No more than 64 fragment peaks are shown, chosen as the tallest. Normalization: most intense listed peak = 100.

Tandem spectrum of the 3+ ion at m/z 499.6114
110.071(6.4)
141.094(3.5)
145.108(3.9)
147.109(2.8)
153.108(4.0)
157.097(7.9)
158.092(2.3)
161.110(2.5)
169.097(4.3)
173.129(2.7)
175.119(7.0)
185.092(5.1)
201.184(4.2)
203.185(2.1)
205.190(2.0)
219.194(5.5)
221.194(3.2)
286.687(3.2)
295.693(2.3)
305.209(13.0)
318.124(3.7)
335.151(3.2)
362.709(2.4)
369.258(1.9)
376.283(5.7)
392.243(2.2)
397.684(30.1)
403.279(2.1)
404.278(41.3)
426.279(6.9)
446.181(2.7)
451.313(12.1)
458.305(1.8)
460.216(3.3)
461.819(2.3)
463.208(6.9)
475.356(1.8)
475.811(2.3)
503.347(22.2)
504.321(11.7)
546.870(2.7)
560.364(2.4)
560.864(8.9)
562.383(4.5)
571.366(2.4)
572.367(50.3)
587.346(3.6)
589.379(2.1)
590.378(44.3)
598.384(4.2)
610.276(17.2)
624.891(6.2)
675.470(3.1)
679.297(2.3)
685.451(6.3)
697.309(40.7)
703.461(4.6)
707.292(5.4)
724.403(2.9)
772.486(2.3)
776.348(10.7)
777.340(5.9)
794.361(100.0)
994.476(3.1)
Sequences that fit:
  (itraq8)-VVSIPSFQC(cam)R, probability 99%
Modifications: an iTRAQ 8-plex tag on the N-terminus and carbamidomethylation on C9
Mass error: -0.0 ppm
Cleavages seen: 9 of 9
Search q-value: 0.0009
Species: Phaeodactylum tricornutum
Residues the ladder does not order: none
Ion assignments: y6 at 794.361; b3-H2O at 572.367; b3 at 590.378; b1 at 404.278; y5 at 697.309; y6^2 at 397.684; b2 at 503.347; y4 at 610.276; y6-H2O at 776.348; int(PS-CO) at 157.097; y1 at 175.119; y3 at 463.208; b4-H2O at 685.451; y6-NH3 at 777.340; a1 at 376.283; int(PS) at 185.092; b4 at 703.461; a3 at 562.383; y2-NH3 at 318.124; int(PSFQ) at 460.216; y2 at 335.151; y8 at 994.476; a4 at 675.470; y3-NH3 at 446.181; y1-NH3 at 158.092; y5-H2O at 679.297; a2 at 475.356

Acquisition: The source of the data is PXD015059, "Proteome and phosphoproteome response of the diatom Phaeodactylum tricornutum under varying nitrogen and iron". Derived from Phaeodactylum tricornutum. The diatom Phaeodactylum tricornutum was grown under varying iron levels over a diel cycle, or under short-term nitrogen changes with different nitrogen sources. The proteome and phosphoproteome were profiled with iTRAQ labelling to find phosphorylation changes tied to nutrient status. The sample: material: cells. Protease used: trypsin. Spectra from LTQ Orbitrap Velos.